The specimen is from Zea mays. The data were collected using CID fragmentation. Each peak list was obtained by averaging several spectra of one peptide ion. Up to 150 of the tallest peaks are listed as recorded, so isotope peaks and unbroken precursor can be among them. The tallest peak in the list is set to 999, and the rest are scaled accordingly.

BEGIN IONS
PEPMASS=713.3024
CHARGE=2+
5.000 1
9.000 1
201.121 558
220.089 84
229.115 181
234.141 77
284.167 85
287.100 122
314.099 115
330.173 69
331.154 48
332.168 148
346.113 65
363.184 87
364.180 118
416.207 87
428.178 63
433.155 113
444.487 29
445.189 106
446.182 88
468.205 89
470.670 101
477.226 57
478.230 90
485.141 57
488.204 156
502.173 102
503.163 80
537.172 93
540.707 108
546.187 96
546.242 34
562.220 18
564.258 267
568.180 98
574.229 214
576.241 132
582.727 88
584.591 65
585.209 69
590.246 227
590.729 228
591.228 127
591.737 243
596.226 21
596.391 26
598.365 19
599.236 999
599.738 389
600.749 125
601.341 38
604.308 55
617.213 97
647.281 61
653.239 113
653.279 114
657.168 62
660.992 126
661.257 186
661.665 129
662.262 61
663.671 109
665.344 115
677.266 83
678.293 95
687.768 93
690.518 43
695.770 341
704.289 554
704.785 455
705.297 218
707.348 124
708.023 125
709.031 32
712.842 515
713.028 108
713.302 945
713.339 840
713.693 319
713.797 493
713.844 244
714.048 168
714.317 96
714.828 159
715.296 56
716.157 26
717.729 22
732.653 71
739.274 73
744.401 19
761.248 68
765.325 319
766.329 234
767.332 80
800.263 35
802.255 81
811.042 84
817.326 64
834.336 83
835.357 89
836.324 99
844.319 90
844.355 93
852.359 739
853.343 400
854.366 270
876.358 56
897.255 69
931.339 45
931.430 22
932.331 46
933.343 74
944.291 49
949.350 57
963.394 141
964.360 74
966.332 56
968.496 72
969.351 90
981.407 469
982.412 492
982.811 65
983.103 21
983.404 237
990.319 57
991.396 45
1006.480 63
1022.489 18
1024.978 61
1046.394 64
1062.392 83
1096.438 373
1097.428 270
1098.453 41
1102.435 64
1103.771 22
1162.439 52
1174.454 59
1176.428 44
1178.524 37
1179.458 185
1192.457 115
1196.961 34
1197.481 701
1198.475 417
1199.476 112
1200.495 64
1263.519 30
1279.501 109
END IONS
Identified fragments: 201.121 (a2) | 229.115 (b2) | 234.141 (y2) | 330.173 (b3) | 363.184 (y3) | 433.155 (internal-TDES) | 445.189 (b4) | 477.226 (y4) | 546.242 (y5-H2O) | 564.258 (y5) | 574.229 (b5) | 590.246 (y11-H2O^2) | 590.729 (y11-NH3^2) | 591.228 (y11-NH3^2 isotope) | 599.236 (y11^2) | 599.738 (y11^2 isotope) | 647.281 (y12-NH3^2) | 661.257 (b6) | 662.262 (b6 isotope) | 678.293 (y6) | 704.289 (prec-H2O^2) | 704.785 (prec-H2O^2 isotope) | 705.297 (prec-H2O^2 2nd isotope) | 713.302 (prec^2) | 713.797 (prec^2 isotope) | 765.325 (y7) | 766.329 (y7 isotope) | 767.332 (y7 2nd isotope) | 834.336 (y8-H2O) | 835.357 (y8-NH3) | 844.319 (b8-H2O) | 852.359 (y8) | 931.339 (b9-H2O) | 932.331 (b9-NH3) | 949.350 (b9) | 963.394 (y9-H2O) | 964.360 (y9-NH3) | 981.407 (y9) | 982.412 (y9 isotope) | 983.404 (y9 2nd isotope) | 1046.394 (b10-NH3) | 1096.438 (y10) | 1097.428 (y10 isotope) | 1174.454 (b11-H2O) | 1179.458 (y11-H2O) | 1192.457 (b11) | 1197.481 (y11) | 1198.475 (y11 isotope) | 1199.476 (y11 2nd isotope) | 1200.495 (y11 3rd isotope) | 1279.501 (b12)
Top hit: DITDESSNSNESK
Est. probability: 99%
Could also be: n/a
PTMs: none
Calculated monoisotopic mass: 1424.5903 Da
Explained intensity: 56%
Bonds covered: 11 of 12
Residues whose order the peaks leave open: D1-I2